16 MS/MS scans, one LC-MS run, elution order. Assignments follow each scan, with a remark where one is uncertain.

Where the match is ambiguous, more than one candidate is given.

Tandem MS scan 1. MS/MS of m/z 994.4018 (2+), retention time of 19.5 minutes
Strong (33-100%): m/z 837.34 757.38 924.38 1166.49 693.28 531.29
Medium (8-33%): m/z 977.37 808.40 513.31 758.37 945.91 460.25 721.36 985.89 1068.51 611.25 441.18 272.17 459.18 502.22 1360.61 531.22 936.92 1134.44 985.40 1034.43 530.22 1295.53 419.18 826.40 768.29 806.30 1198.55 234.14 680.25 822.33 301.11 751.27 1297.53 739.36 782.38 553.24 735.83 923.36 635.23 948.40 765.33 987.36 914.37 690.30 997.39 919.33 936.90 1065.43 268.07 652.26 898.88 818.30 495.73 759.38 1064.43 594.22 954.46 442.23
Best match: AASDGQYENQSPEATS(+79.97)PR [strong, 85%] / AASDGQYENQS(+79.97)PEATSPR [very weak, 10%]
Localization is not certain.
Identified fragments for the first candidate: 272.17 -> y2 | 301.11 -> internal DGQ | 459.18 -> internal ENQS | 502.22 -> a6 | 530.22 -> b6 | 594.22 -> y5-NH3 | 611.25 -> y5 | 693.28 -> b7 | 739.36 -> y7-H3PO4 | 822.33 -> b8 | 826.40 -> y8-H3PO4 | 837.34 -> y7 | 914.37 -> y16-H2O(2+) | 919.33 -> b9-NH3 | 923.36 -> y16(2+) | 924.38 -> y8 | 954.46 -> y9-H3PO4 | 985.40 -> p-H2O(2+) | 985.89 -> p-NH3(2+) | 1034.43 -> y9-H2O | 1064.43 -> b10 | 1065.43 -> b10 iso1 | 1068.51 -> y10-H3PO4 | 1134.44 -> b11-NH3 | 1166.49 -> y10 | 1295.53 -> y11 | 1360.61 -> y12-H3PO4

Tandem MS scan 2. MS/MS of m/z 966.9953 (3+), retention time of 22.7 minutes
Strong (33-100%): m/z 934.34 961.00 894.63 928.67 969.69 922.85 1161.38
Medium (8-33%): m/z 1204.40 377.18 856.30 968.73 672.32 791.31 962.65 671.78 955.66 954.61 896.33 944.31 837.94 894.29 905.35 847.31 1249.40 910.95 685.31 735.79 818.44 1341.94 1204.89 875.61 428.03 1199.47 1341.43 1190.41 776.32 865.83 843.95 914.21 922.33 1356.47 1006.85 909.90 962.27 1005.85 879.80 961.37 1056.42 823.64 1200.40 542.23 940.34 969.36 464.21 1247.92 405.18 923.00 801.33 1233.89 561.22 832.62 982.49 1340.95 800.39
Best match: AFGESS(+79.97)TES(+79.97)DEEEEEGC(+57.02)GHTHC(+57.02)VR [weak, 40%] / AFGESST(+79.97)ES(+79.97)DEEEEEGC(+57.02)GHTHC(+57.02)VR [very weak, 25%] / AFGES(+79.97)STES(+79.97)DEEEEEGC(+57.02)GHTHC(+57.02)VR [very weak, 20%] / other [very weak, 15%]
Localization is not certain.
Identified fragments for the first candidate: 377.18 -> a4 | 405.18 -> b4 | 542.23 -> y9(2+) | 561.22 -> b6-H3PO4 | 672.32 -> y5 | 735.79 -> y12(2+) | 791.31 -> b8-H3PO4 | 934.34 -> p-H3PO4(3+) | 961.00 -> p-H2O(3+) | 1005.85 -> y16(2+) | 1204.40 -> y19(2+) | 1247.92 -> y20(2+) | 1340.95 -> y22(2+)

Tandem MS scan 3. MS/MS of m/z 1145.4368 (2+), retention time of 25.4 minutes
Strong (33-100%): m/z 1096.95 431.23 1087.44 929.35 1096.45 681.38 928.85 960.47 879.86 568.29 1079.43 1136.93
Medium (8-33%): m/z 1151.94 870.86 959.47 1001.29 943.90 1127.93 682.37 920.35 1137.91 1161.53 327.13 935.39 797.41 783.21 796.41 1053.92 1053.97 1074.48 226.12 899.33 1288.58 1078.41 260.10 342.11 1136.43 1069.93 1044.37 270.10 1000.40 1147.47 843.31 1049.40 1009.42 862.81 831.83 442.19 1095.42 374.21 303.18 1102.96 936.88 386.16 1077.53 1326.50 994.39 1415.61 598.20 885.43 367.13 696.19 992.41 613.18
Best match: SSMQPDNSS(+79.97)DSDYDLHGAQR [moderate, 75%] / SSMQPDNS(+79.97)SDSDYDLHGAQR [very weak, 20%]
Localization is not certain.
Identified fragments for the first candidate: 303.18 -> y2 | 327.13 -> internal PDN | 374.21 -> y3 | 431.23 -> y4 | 568.29 -> y5 | 681.38 -> y6 | 796.41 -> y7 | 879.86 -> y16-H3PO4(2+) | 920.35 -> y16-NH3(2+) | 928.85 -> y16(2+) | 929.35 -> y16(2+) iso1 | 943.90 -> y17-H3PO4(2+) | 959.47 -> y8 | 1009.42 -> y18-H3PO4(2+) | 1074.48 -> y9 | 1096.45 -> p-H3PO4(2+) | 1096.95 -> p-H3PO4(2+) iso1 | 1136.43 -> p-H2O(2+) | 1136.93 -> p-NH3(2+) | 1161.53 -> y10

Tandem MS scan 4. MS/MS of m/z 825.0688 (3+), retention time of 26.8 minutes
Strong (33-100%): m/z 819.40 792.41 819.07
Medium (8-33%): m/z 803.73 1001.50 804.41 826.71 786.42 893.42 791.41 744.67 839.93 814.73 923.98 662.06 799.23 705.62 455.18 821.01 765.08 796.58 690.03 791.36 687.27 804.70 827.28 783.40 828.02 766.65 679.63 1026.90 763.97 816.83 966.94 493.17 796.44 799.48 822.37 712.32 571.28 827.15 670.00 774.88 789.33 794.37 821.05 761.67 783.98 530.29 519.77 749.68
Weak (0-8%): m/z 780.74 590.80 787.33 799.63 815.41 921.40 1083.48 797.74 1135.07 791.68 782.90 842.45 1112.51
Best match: QSQQPM(+15.99)KPISPVKDPVS(+79.97)PASQK [strong, 85%] / other [very weak, 15%]
Identified fragments: 455.18 -> b4-NH3 | 519.77 -> y10-H3PO4(2+) | 530.29 -> y5 | 571.28 -> b10(2+) | 792.41 -> p-H3PO4(3+) | 803.73 -> p-CH4SO(3+) | 815.41 -> y15(2+) | 819.07 -> p-H2O(3+) | 819.40 -> p-NH3(3+) | 893.42 -> y8 | 1001.50 -> y18(2+)

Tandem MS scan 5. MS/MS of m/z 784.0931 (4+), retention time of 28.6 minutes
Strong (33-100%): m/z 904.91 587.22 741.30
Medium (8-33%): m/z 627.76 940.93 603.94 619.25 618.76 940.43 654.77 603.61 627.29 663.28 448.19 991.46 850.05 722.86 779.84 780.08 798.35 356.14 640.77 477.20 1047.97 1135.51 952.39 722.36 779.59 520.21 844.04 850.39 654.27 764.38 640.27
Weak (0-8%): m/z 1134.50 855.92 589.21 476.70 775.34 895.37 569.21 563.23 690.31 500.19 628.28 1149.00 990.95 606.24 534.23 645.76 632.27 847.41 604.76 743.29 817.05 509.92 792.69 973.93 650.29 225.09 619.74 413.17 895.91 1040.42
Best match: SHMSGSPGPGGSNTAPST(+79.97)PVIGGSDKPGMEEK [moderate, 65%] / SHMSGSPGPGGSNTAPS(+79.97)TPVIGGSDKPGMEEK [very weak, 20%]
Localization is not certain.
Identified fragments for the first candidate: 225.09 -> b2 | 356.14 -> b3 | 448.19 -> b10(2+) | 476.70 -> b11(2+) | 500.19 -> b5 | 520.21 -> b12(2+) | 569.21 -> b6-H2O | 587.22 -> b6 | 603.61 -> y17(3+) | 603.94 -> y17(3+) iso1 | 618.76 -> b14-H2O(2+) | 619.25 -> b14-NH3(2+) | 627.29 -> y18(3+) | 627.76 -> b14(2+) | 654.27 -> b15-H2O(2+) | 654.77 -> b15-NH3(2+) | 663.28 -> b15(2+) | 690.31 -> y6 | 722.36 -> y14(2+) | 722.86 -> y14(2+) iso1 | 741.30 -> b8 | 779.59 -> p-H2O(4+) | 779.84 -> p-NH3(4+) | 798.35 -> y24(3+) | 855.92 -> y17-H3PO4(2+) | 895.37 -> b10 | 895.91 -> y17-H2O(2+) | 904.91 -> y17(2+) | 940.43 -> y18(2+) | 940.93 -> y18(2+) iso1 | 952.39 -> b11 | 990.95 -> y19(2+) | 991.46 -> y19(2+) iso1 | 1047.97 -> y20(2+) | 1134.50 -> y11

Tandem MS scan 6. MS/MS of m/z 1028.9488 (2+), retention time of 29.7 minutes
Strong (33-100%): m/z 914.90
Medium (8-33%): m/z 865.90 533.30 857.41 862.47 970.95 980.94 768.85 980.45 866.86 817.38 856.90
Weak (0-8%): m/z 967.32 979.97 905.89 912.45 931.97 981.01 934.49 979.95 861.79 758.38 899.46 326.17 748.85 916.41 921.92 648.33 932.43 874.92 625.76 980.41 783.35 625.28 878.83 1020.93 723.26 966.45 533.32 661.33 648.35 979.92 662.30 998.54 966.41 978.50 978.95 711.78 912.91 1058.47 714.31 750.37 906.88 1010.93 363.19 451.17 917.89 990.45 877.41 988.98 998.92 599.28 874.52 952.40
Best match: VEPPHSS(+79.97)HEDLTDGLSTR [weak, 45%] / VEPPHS(+79.97)SHEDLTDGLSTR [weak, 40%]
Localization is not certain.
Identified fragments for the first candidate: 326.17 -> b3 | 363.19 -> y3 | 533.30 -> y5 | 648.33 -> y6 | 723.26 -> internal PPHSS(+79.97)H | 768.85 -> y14-H3PO4(2+) | 817.38 -> y15-H3PO4(2+) | 862.47 -> y8 | 865.90 -> y16-H3PO4(2+) | 905.89 -> y16-H2O(2+) | 914.90 -> y16(2+) | 979.97 -> p-H3PO4(2+)

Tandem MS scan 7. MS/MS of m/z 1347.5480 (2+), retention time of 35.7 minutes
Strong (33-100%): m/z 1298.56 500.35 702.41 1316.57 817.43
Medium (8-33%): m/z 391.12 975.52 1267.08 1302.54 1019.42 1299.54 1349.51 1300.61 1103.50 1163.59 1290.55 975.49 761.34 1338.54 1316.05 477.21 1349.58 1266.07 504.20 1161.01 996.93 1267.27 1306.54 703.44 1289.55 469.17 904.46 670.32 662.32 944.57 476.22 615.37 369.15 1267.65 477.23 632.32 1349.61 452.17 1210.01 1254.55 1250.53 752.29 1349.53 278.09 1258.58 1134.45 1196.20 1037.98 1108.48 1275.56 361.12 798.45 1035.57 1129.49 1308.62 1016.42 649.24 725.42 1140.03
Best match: M(+15.99)ENLKEEEDDDS(+79.97)STASDSDVLIR [strong, 90%]
Identified fragments: 391.12 -> b3 | 476.22 -> a4 | 500.35 -> y4 | 504.20 -> b4 | 615.37 -> y5 | 632.32 -> b5 | 702.41 -> y6 | 761.34 -> b6 | 817.43 -> y7 | 904.46 -> y8 | 975.52 -> y9 | 1019.42 -> b8 | 1103.50 -> y20-H3PO4(2+) | 1134.45 -> b9 | 1163.59 -> y11 | 1298.56 -> p-H3PO4(2+) | 1338.54 -> p-H2O(2+)

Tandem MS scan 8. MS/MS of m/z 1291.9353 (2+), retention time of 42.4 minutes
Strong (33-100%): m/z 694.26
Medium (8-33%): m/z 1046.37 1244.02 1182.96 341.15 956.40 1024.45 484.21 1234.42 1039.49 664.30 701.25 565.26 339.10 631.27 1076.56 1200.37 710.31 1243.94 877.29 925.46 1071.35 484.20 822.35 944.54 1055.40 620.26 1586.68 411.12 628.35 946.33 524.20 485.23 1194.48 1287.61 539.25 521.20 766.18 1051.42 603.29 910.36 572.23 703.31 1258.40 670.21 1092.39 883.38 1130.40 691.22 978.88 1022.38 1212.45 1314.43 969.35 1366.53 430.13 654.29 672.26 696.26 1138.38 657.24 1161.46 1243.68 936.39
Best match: S(+79.97)NSSYLGS(+79.97)DEMGSGDELPC(+57.02)DM(+15.99)R [very weak, 15%] / S(+79.97)NSSYLGSDEMGS(+79.97)GDELPC(+57.02)DM(+15.99)R [very weak, 15%] / SNSSYLGS(+79.97)DEMGS(+79.97)GDELPC(+57.02)DM(+15.99)R [very weak, 5%] / other [moderate, 65%]
Localization is not certain.
Identified fragments for the first candidate: 521.20 -> b5-H3PO4 | 694.26 -> y5 | 936.39 -> y7 | 1051.42 -> y8 | 1055.40 -> y18-H2O(2+) | 1366.53 -> y12-NH3

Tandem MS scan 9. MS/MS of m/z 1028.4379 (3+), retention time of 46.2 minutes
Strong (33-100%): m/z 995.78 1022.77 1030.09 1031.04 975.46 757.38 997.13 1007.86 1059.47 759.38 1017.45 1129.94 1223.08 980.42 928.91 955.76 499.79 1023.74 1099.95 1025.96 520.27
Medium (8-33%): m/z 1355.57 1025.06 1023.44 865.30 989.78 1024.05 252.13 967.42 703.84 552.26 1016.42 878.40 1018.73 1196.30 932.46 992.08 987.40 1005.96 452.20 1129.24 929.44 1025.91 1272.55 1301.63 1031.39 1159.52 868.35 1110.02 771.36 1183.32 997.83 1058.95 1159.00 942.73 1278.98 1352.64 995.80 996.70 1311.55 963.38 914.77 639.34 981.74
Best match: LSSSS(+79.97)PGATVS(+79.97)PSSSDAEYDKLPDADLAR [very weak, 35%] / LSSS(+79.97)SPGATVS(+79.97)PSSSDAEYDKLPDADLAR [very weak, 10%] / LS(+79.97)SSSPGATVS(+79.97)PSSSDAEYDKLPDADLAR [very weak, 5%] / LSS(+79.97)SSPGATVS(+79.97)PSSSDAEYDKLPDADLAR [very weak, 5%] / other [weak, 45%]
Localization is not certain.
Identified fragments for the first candidate: 499.79 -> y9(2+) | 757.38 -> y7 | 868.35 -> b9 | 967.42 -> b10 | 975.46 -> y18(2+) | 995.78 -> p-H3PO4(3+) | 1022.77 -> p-NH3(3+) | 1058.95 -> y19(2+) | 1110.02 -> y21-H3PO4(2+) | 1159.00 -> y21(2+)

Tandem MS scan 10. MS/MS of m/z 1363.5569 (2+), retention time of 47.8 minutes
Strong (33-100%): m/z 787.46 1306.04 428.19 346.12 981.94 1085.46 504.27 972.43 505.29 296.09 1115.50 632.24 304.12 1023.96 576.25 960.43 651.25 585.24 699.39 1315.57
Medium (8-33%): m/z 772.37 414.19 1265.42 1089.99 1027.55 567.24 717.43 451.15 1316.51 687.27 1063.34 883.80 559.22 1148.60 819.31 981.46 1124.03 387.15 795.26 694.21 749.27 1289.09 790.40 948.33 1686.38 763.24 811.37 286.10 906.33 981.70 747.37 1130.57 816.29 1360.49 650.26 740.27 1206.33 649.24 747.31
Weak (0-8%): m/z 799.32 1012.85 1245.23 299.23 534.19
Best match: M(+15.99)SESPTPC(+57.02)SGSSFEET(+79.97)EALVNTAAK [weak, 45%] / M(+15.99)SESPTPC(+57.02)SGSS(+79.97)FEETEALVNTAAK [very weak, 5%] / other [weak, 50%]
Localization is not certain.
Identified fragments for the first candidate: 387.15 -> b4-CH4SO | 451.15 -> b4 | 504.27 -> y5 | 649.24 -> b6 | 699.39 -> y7-NH3 | 787.46 -> y8 | 906.33 -> b8

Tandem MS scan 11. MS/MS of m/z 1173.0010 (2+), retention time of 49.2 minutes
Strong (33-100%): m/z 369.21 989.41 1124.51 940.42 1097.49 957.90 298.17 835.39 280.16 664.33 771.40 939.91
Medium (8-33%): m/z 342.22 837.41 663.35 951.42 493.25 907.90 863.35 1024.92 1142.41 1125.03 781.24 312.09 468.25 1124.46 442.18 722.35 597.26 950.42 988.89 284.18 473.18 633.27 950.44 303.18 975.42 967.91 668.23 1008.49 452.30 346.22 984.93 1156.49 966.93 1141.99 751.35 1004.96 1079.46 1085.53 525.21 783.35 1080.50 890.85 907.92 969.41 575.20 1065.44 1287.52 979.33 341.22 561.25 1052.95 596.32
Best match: SPLAPSEGAGS(+79.97)DVFDGDLGM(+15.99)GAAK [weak, 55%] / SPLAPS(+79.97)EGAGSDVFDGDLGM(+15.99)GAAK [very weak, 30%]
Localization is not certain.
Identified fragments for the first candidate: 280.16 -> b3-H2O | 298.17 -> b3 | 346.22 -> y4 | 369.21 -> b4 | 493.25 -> y5 | 663.35 -> y7 | 664.33 -> b7-H2O | 783.35 -> y17-H3PO4(2+) | 835.39 -> y9 | 939.91 -> y20-H3PO4(2+) | 940.42 -> y20-H3PO4(2+) iso1 | 950.42 -> y10 | 975.42 -> y21-H3PO4(2+) | 988.89 -> y20(2+) | 1079.46 -> y11-H2O | 1080.50 -> y23-H3PO4(2+) | 1097.49 -> y11

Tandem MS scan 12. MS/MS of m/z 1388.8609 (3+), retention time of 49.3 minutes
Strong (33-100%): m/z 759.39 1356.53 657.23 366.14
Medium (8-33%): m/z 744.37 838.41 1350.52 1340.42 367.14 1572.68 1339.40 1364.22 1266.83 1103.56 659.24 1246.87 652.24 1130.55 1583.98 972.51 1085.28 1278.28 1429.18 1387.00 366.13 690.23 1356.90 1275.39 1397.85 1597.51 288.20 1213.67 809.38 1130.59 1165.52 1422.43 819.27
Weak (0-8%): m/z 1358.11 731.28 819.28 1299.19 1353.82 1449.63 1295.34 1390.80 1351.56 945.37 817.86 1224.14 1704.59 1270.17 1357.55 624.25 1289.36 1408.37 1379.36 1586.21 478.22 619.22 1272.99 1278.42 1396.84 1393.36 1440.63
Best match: EETEYEYS(+79.97)GSEEEDDS(+79.97)HGEEGEPSSIMNVPGESTLR [very weak, 10%] / EETEYEYS(+79.97)GS(+79.97)EEEDDSHGEEGEPSSIMNVPGESTLR [very weak, 10%] / EETEYEYSGS(+79.97)EEEDDS(+79.97)HGEEGEPSSIMNVPGESTLR [very weak, 5%] / other [moderate, 75%]
Localization is not certain.
Identified fragments for the first candidate: 288.20 -> y2 | 652.24 -> b5 | 744.37 -> y14(2+) | 759.39 -> y7 | 972.51 -> y9 | 1103.56 -> y10 | 1339.40 -> b22(2+) | 1422.43 -> b24-H2O(2+)

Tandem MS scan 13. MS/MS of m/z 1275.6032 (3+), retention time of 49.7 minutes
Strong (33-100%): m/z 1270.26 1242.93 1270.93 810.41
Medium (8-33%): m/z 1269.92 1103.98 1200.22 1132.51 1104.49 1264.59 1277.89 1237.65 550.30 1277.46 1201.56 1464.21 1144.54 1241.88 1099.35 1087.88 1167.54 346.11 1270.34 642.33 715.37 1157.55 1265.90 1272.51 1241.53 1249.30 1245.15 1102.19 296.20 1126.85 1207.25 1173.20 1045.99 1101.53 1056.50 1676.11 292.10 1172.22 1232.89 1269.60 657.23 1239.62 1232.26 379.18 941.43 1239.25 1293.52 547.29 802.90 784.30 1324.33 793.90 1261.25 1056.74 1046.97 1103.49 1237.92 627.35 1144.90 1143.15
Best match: NIS(+79.97)AGSLGSLLGHHHGQGAESDPHVTEPLMGGVPETR [very weak, 20%] / NISAGS(+79.97)LGSLLGHHHGQGAESDPHVTEPLMGGVPETR [very weak, 20%] / NISAGSLGS(+79.97)LLGHHHGQGAESDPHVTEPLMGGVPETR [very weak, 15%] / other [weak, 45%]
Localization is not certain.
Identified fragments for the first candidate: 715.37 -> y7 | 810.41 -> y15(2+) | 1045.99 -> b21(2+) | 1103.49 -> b22(2+) | 1132.51 -> y22(2+) | 1242.93 -> p-H3PO4(3+) | 1269.60 -> y24(2+) | 1269.92 -> p-NH3(3+) | 1270.26 -> p-NH3(3+) iso1

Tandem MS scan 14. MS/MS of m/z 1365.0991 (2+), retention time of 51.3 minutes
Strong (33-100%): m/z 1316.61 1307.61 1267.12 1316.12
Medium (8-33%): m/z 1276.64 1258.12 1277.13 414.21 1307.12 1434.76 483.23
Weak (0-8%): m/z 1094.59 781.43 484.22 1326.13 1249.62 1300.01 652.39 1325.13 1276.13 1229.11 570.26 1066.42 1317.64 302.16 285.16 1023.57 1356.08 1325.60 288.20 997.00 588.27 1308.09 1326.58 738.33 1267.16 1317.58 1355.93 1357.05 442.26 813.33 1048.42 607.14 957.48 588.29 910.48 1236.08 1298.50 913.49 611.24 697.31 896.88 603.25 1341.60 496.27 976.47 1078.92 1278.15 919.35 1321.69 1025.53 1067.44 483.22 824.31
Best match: RQESSS(+79.97)S(+79.97)LEMPSGVALEEGAHVLR [very weak, 30%] / RQES(+79.97)SS(+79.97)SLEMPSGVALEEGAHVLR [very weak, 15%] / RQES(+79.97)SSS(+79.97)LEMPSGVALEEGAHVLR [very weak, 15%] / RQESS(+79.97)S(+79.97)SLEMPSGVALEEGAHVLR [very weak, 10%] / other [very weak, 30%]
Localization is not certain.
Identified fragments for the first candidate: 285.16 -> b2 | 288.20 -> y2 | 414.21 -> b3 | 483.23 -> b4-H2O | 484.22 -> b4-NH3 | 570.26 -> b5-H2O | 588.27 -> b5 | 652.39 -> y6 | 781.43 -> y7 | 824.31 -> b7-H3PO4 | 910.48 -> y8 | 1023.57 -> y9 | 1066.42 -> b9-H3PO4 | 1094.59 -> y10 | 1316.12 -> p-H3PO4(2+) | 1316.61 -> p-H3PO4(2+) iso1 | 1356.08 -> p-H2O(2+) | 1434.76 -> y14

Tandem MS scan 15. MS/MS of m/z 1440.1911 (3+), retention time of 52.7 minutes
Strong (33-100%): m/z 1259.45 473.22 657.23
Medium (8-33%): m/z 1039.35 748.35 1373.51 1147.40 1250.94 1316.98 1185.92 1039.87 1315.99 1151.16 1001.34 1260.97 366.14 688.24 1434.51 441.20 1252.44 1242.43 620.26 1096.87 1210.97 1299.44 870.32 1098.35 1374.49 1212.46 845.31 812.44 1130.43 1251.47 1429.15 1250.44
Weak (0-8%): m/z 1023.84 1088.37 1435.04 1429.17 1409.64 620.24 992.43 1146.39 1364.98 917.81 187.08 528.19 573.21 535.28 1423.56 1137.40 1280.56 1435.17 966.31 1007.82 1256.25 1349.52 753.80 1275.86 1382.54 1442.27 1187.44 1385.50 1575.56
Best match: FSEMM(+15.99)NNMGGDEDVDLPEVDGADDDSQDS(+79.97)DDEKM(+15.99)PDLE [very weak, 35%] / FSEM(+15.99)MNNMGGDEDVDLPEVDGADDDSQDS(+79.97)DDEKM(+15.99)PDLE [very weak, 35%] / FSEMM(+15.99)NNMGGDEDVDLPEVDGADDDS(+79.97)QDSDDEKM(+15.99)PDLE [very weak, 15%] / FSEMMNNM(+15.99)GGDEDVDLPEVDGADDDSQDS(+79.97)DDEKM(+15.99)PDLE [very weak, 5%]
Localization is not certain.
Identified fragments for the first candidate: 441.20 -> internal PEVD | 473.22 -> y4 | 620.26 -> y5 | 748.35 -> y6 | 753.80 -> y13-H3PO4(2+) | 870.32 -> b7 | 917.81 -> y15(2+) | 966.31 -> y16-H2O(2+) | 992.43 -> y8 | 1001.34 -> b8 | 1039.35 -> y18(2+) | 1088.37 -> y19-NH3(2+) | 1096.87 -> y19(2+) | 1098.35 -> b10-NH3 | 1137.40 -> y20-H2O(2+) | 1146.39 -> y20(2+) | 1250.44 -> y22-H2O(2+) | 1250.94 -> y22-NH3(2+) | 1259.45 -> y22(2+) | 1315.99 -> y23(2+) | 1364.98 -> y24-NH3(2+) | 1373.51 -> y24(2+) | 1434.51 -> p-NH3(3+)

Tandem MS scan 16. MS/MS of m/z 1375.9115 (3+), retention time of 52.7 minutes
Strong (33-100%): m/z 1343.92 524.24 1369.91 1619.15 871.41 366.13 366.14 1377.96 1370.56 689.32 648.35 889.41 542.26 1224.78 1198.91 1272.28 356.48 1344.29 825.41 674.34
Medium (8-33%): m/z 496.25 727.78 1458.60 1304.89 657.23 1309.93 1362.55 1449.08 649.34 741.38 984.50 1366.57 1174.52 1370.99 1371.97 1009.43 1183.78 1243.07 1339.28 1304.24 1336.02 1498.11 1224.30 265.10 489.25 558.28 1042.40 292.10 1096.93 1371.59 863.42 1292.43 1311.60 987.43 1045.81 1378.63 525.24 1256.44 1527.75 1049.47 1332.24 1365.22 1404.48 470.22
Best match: SQSASVESIPEVLEEC(+57.02)TSPADHSDSAS(+79.97)VHDMDYVNPR [very weak, 30%] / SQSASVESIPEVLEEC(+57.02)TSPADHSDS(+79.97)ASVHDMDYVNPR [very weak, 15%] / SQSASVESIPEVLEEC(+57.02)TSPADHS(+79.97)DSASVHDMDYVNPR [very weak, 15%] / other [weak, 40%]
Localization is not certain.
Identified fragments for the first candidate: 542.26 -> b6-H2O | 648.35 -> y5 | 689.32 -> b7 | 871.41 -> b9-H2O | 889.41 -> b9 | 1009.43 -> y8 | 1096.93 -> y19(2+) | 1369.91 -> p-H2O(3+) | 1619.15 -> y28(2+)

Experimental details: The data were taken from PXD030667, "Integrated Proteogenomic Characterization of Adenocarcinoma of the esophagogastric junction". The sample comes from Homo sapiens. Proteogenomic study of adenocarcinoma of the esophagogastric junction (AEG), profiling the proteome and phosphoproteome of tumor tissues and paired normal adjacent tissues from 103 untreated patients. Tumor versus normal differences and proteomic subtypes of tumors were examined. The protease used was trypsin. Spectrometer: autoflex.